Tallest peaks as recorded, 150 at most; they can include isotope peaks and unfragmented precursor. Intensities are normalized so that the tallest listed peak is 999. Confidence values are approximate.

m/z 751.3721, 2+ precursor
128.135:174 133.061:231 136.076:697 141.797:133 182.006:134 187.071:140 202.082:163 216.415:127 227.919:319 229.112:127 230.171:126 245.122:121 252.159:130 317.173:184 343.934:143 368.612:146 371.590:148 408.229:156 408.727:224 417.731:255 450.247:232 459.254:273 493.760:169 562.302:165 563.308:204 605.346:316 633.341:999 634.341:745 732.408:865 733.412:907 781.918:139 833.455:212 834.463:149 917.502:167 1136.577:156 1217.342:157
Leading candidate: [TMT6plex]-SSTGAVTTSNYAN
Assignment confidence: 75%
Ion assignments: 133.061 (y1), 562.302 (b4), 633.341 (b5), 732.408 (b6), 833.455 (b7), 187.071 (y2-NH3), 605.346 (a5), 136.076 (imm Y), 230.171 (cleaved tag), 128.135 (reporter), 634.341 (b5 M+1), 834.463 (b7 M+1)

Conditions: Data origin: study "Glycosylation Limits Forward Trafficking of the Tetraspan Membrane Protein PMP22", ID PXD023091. The sample was sourced from Homo sapiens. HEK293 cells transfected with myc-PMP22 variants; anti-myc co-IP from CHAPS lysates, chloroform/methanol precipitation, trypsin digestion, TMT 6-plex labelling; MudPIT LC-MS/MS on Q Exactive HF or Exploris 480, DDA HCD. Peptides were produced with trypsin as the protease. The fragmentation method was HCD.